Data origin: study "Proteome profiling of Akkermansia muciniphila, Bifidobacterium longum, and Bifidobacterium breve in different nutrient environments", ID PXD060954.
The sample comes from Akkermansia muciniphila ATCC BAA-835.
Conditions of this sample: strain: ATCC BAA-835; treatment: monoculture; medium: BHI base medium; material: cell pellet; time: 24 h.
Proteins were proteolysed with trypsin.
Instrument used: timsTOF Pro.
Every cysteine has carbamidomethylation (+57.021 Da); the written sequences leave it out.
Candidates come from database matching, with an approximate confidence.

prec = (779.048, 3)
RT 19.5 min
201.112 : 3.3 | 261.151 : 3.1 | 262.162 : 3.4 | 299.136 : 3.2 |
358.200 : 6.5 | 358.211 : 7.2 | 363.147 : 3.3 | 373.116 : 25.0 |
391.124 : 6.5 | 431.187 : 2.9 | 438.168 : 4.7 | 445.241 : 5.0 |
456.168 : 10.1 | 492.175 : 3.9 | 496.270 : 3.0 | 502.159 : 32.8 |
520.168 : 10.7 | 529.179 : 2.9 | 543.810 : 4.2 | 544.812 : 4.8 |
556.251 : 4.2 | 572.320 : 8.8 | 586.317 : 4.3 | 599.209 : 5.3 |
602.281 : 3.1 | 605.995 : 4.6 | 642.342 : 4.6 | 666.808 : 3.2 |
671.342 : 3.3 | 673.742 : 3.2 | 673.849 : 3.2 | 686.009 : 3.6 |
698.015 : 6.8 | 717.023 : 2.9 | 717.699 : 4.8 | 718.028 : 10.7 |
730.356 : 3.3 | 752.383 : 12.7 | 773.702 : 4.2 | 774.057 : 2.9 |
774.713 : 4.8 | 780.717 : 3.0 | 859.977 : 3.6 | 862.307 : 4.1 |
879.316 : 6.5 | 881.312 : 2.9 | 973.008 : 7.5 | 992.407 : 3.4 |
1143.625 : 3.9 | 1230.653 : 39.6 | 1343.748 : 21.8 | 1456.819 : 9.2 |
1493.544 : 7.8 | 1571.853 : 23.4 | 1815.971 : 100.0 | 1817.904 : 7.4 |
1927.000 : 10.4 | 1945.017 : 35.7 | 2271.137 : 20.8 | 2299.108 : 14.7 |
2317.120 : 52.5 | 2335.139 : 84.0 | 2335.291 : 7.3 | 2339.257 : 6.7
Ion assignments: 261.151 -> y2; 358.211 -> y3; 373.116 -> b4-18; 391.124 -> b4; 456.168 -> b5-64; 492.175 -> a5; 502.159 -> b5-18; 520.168 -> b5; 543.810 -> y10^2; 572.320 -> y11^2; 599.209 -> b6-18; 717.023 -> y20^3; 859.977 -> y16^2; 879.316 -> b8; 973.008 -> y18^2; 992.407 -> b9; 1143.625 -> y11; 1230.653 -> y12; 1343.748 -> y13; 1456.819 -> y14; 1571.853 -> y15; 1815.971 -> y17; 1927.000 -> y18-18; 1945.017 -> y18; 2335.139 -> parent
Peptide: EGGM(ox)EPFDIISGPPIHGNIPNK
Confidence: very strong
Alternative assignments: none found
Modifications: oxidation on M4 | Explained intensity: 65% | Bond coverage: 12 of 21 | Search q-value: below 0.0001 | Protein match: Uncharacterized protein (Amuc_1099, B2UR40) | Location: 92-113 | Neutral mass: 2334.122 Da | Residues the ladder does not order: E1-G2, G3-M4, P13-I19, N21-K22